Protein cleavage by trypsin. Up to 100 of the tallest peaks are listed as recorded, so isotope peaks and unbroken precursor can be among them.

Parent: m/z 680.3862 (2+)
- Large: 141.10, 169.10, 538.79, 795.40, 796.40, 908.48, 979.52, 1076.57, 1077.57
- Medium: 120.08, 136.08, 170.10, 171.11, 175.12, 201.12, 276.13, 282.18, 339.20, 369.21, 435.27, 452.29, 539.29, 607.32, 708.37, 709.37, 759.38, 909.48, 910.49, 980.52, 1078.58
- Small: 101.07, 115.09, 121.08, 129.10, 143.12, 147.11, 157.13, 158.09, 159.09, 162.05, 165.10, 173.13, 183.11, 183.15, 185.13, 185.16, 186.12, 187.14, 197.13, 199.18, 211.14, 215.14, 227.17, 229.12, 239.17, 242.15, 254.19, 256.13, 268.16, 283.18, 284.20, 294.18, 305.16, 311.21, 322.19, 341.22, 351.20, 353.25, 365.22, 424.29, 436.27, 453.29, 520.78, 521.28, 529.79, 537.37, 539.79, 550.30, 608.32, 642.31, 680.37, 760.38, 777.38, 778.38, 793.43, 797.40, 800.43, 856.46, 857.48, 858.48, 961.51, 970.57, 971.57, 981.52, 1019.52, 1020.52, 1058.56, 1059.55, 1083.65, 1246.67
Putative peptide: LGIPAISTGDIFR (99%)
Modified residues: none
Mass error: +1.5 ppm
Explained intensity: 88%
Cleavages seen: 12 of 12
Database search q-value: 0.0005
Neutral mass: 1358.758 Da
Residues whose order the peaks leave open: none
Matched peaks:
m/z 175.12: y1
m/z 322.19: y2
m/z 435.27: y3
m/z 550.30: y4
m/z 607.32: y5
m/z 708.37: y6
m/z 795.40: y7
m/z 908.48: y8
m/z 979.52: y9
m/z 1076.57: y10
m/z 538.79: y10²⁺
m/z 1246.67: y12
m/z 171.11: b2
m/z 284.20: b3
m/z 452.29: b5
m/z 158.09: y1-NH3
m/z 305.16: y2-NH3
m/z 777.38: y7-H2O
m/z 778.38: y7-NH3
m/z 961.51: y9-H2O
m/z 1058.56: y10-H2O
m/z 529.79: y10-H2O²⁺
m/z 143.12: a2
m/z 424.29: a5
m/z 141.10: internal PA-CO
m/z 157.13: internal AI-CO
m/z 169.10: internal PA
m/z 173.13: internal IS-CO
m/z 183.11: internal IS-H2O
m/z 183.15: internal IP-CO
m/z 185.13: internal AI
m/z 201.12: internal IS
m/z 211.14: internal IP
m/z 229.12: internal DI
m/z 268.16: internal GIP
m/z 282.18: internal IPA
m/z 339.20: internal GIPA
m/z 369.21: internal PAIS
m/z 120.08: F immonium
m/z 121.08: F immonium+i
m/z 170.10: internal PA+i
m/z 283.18: internal IPA+i
m/z 436.27: y3+i
m/z 453.29: b5+i
m/z 539.29: y10²⁺+i
m/z 539.79: y10²⁺+2i
m/z 608.32: y5+i
m/z 709.37: y6+i
m/z 796.40: y7+i
m/z 797.40: y7+2i
m/z 909.48: y8+i
m/z 910.49: y8+2i
m/z 980.52: y9+i
m/z 981.52: y9+2i
m/z 1077.57: y10+i
m/z 1078.58: y10+2i